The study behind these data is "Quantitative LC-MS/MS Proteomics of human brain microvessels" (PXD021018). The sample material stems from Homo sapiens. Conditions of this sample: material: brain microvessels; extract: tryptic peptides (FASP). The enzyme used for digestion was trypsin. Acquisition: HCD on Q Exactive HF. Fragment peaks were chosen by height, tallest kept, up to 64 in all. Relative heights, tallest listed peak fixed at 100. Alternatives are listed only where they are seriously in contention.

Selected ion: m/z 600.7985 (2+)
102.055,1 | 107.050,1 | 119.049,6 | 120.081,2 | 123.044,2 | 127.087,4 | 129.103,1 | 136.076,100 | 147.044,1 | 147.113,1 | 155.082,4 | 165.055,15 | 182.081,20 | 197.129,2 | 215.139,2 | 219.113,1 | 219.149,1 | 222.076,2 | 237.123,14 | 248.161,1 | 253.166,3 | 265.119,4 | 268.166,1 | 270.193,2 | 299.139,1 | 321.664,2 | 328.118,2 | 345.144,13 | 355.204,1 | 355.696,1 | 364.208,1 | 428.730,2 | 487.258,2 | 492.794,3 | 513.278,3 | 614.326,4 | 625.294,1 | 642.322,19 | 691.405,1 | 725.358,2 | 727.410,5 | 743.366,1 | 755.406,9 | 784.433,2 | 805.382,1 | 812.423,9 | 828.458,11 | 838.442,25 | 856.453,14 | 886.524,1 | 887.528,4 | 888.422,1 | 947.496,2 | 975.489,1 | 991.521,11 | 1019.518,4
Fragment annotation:
182.08 y1
345.14 y2
270.19 b2
513.28 b4
642.32 b5
321.66 b5^2
755.41 b6
856.45 b7
428.73 b7^2
1019.52 b8
253.17 b2-NH3
625.29 b5-NH3
838.44 b7-H2O
614.33 a5
727.41 a6
828.46 a7
991.52 a8
197.13 int(LT-H2O)
215.14 int(LT)
237.12 int(TY-CO)
265.12 int(TY)
102.06 imm. E
136.08 imm. Y
Leading candidate: LRENELTYY - almost certain, 99%
Modifications: none
Molecular formula: C54H81N13O18
Calculated mass: 1199.5823 Da
Precursor mass error: +0.2 ppm
Intensity explained: 77%
Backbone bonds with an ion: 6 of 8
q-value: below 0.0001
Species: Homo sapiens
Precursor neutral mass: 1199.582 Da